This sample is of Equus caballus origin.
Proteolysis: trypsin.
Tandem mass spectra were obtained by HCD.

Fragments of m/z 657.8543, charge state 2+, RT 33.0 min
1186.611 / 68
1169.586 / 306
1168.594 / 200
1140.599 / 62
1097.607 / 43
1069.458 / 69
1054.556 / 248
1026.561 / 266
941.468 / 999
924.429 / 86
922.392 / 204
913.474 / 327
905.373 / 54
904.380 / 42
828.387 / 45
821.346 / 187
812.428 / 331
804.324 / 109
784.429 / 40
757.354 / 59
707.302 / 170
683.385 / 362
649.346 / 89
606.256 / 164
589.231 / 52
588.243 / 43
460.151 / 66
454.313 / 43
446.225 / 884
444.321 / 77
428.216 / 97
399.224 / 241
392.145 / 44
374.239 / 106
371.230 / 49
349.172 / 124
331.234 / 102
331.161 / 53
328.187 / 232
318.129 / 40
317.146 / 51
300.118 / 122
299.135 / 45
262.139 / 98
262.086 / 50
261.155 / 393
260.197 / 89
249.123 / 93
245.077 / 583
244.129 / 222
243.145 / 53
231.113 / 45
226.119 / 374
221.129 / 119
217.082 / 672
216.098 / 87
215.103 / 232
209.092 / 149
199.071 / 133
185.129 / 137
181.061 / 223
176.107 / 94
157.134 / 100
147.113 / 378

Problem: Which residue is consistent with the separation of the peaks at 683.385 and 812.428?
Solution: The gap amounts to 129.043; the matching residue is glutamate (E) at residue mass 129.043.

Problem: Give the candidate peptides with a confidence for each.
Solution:
  LAIRNDEELNK, firm

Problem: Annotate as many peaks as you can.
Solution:
147.113,y1
157.134,a2
185.129,b2
243.145,y2-H2O
244.129,y2-NH3
261.155,y2
374.239,y3
454.313,b4
649.346,prec-NH3++
683.385,b6
784.429,a7
812.428,b7
913.474,a8
941.468,b8
1026.561,a9
1054.556,b9
1140.599,a10
1168.594,b10

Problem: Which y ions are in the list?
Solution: y1, y2 and y3.

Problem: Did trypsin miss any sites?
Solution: n = 1; after R4.